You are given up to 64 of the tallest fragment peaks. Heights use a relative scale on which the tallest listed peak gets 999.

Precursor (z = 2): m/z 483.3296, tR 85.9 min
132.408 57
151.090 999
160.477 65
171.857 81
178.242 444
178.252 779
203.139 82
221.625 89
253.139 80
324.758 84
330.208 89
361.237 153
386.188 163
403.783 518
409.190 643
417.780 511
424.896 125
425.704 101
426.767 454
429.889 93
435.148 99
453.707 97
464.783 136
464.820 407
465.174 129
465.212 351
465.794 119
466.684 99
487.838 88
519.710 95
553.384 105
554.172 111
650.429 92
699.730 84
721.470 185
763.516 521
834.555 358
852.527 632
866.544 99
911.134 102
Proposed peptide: LVRALPLAL [possible, 40%] / LPRLGLLAL [unlikely, 25%] / LLRPVALAL [unlikely, 25%]
More than one peptide fits the precursor and some of the fragments.
Annotated peaks, assuming the first: 203.139 is y2 | 417.780 is b8(2+) | 553.384 is b5 | 650.429 is b6 | 763.516 is b7 | 834.555 is b8

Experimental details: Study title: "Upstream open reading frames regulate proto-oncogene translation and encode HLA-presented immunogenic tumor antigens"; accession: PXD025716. The sample was sourced from Homo sapiens. HLA class I immunoaffinity purification with pan-HLA antibody W6/32 from CD34-enriched progenitor cells; peptides separated on 25 cm PepMap nano-LC column, 90 min gradient, Orbitrap Fusion Lumos, data-dependent top-speed CID, m/z 400–650. The peptides were not produced by a protease digestion step. Precursors were fragmented using CID.